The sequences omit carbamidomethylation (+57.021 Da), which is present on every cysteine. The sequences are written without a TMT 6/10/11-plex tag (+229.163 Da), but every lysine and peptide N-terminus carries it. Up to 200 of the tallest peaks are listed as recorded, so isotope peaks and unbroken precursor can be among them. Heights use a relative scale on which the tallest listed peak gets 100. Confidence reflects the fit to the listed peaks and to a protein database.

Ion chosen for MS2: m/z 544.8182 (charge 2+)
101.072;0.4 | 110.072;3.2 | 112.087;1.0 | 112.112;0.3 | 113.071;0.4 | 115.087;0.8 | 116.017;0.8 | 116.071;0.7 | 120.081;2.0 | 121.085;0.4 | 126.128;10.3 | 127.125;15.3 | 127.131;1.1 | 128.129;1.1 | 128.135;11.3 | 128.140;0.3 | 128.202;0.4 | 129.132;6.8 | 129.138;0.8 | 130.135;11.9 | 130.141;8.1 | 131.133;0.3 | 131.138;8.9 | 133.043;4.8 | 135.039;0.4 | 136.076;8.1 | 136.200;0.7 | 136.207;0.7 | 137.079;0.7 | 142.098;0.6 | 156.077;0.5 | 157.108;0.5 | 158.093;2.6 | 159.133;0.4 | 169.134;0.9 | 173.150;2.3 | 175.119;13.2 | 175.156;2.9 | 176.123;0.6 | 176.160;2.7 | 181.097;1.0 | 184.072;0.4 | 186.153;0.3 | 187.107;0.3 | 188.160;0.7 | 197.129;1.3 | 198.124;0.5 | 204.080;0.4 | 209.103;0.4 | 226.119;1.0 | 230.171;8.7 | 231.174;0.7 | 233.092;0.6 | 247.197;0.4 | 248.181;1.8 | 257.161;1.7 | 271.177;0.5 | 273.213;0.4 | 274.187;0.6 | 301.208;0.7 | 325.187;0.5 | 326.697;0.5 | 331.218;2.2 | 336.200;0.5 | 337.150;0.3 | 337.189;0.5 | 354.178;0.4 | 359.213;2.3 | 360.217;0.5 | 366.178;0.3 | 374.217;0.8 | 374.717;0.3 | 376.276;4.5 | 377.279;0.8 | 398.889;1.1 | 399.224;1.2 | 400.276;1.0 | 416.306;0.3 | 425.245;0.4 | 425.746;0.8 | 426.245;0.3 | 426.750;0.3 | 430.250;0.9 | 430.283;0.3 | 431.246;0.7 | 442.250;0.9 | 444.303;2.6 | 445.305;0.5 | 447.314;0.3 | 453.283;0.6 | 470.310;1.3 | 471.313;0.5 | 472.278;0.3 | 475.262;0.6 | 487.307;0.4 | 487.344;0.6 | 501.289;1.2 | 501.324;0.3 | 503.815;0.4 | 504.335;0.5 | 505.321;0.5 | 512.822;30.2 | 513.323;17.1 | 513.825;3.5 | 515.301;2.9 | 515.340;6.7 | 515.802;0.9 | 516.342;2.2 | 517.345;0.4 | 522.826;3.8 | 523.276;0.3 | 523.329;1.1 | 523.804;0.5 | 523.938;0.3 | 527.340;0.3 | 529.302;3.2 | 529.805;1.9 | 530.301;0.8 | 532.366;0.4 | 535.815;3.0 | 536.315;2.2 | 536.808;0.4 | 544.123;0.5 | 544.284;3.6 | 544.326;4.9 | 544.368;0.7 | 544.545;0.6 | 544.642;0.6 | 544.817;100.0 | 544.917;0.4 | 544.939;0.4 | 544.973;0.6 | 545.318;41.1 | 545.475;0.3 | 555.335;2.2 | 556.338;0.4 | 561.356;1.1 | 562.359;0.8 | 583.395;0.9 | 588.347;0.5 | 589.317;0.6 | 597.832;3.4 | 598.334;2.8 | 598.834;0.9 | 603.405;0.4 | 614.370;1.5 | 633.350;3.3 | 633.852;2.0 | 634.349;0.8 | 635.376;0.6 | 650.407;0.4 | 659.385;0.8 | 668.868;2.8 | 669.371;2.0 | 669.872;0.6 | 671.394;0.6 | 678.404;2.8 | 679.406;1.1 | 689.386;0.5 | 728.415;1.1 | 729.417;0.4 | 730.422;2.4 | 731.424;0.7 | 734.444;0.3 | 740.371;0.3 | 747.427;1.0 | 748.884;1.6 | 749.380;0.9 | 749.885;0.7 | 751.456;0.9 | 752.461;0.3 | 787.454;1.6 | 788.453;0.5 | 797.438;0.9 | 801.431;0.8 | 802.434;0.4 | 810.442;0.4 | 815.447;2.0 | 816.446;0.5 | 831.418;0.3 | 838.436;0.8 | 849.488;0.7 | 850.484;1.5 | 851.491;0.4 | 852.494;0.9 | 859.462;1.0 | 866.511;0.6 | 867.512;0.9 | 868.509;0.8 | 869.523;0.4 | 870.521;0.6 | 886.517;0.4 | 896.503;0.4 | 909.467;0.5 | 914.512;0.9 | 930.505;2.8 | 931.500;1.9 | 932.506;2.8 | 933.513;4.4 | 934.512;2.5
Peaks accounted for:
m/z 544.817: precursor++
m/z 127.125: reporter
m/z 175.119: y1
m/z 130.135: reporter
m/z 128.135: reporter
m/z 126.128: reporter
m/z 131.138: reporter
m/z 230.171: tag ion
m/z 130.141: reporter
m/z 129.132: reporter
m/z 535.815: precursor-H2O++
m/z 158.093: y1-NH3
m/z 730.422: y8
m/z 359.213: b1
m/z 331.218: a1
m/z 536.315: precursor-H2O++ isotope
m/z 815.447: b7
m/z 257.161: y2-NH3
m/z 787.454: a7
m/z 614.370: b4
m/z 501.289: b3
m/z 128.129: reporter
m/z 728.415: b6
m/z 127.131: reporter
m/z 112.087: imm. R-NH3
m/z 430.250: b2
m/z 797.438: b7-H2O
m/z 914.512: b8
m/z 129.138: reporter
m/z 659.385: y7
m/z 731.424: y8 isotope
m/z 231.174: tag ion isotope
m/z 274.187: y2
m/z 475.262: y5
m/z 176.123: y1 isotope
m/z 671.394: b5
m/z 816.446: b7 isotope
m/z 788.453: a7 isotope
m/z 588.347: y6
m/z 157.108: y1-H2O
m/z 360.217: b1 isotope
m/z 729.417: b6 isotope
m/z 886.517: a8
m/z 896.503: b8-H2O
m/z 131.133: reporter
m/z 128.140: reporter
Proposed sequence: EAALGGSVR - 0.99
Modified residues: only the fixed ones
Elemental formula: C43[13C]4H82N13[15N]O15
Calculated mass: 1087.6189 Da
Precursor error: +2.7 ppm
Bond coverage: 8 of 8
Precursor neutral mass: 1087.622 Da
Cleavage: one end was not made by the enzyme

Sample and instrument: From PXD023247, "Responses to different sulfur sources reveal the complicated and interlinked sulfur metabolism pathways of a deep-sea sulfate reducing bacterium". Derived from Oceanidesulfovibrio marinus. Protease: trypsin. Setup: Q Exactive Plus, HCD.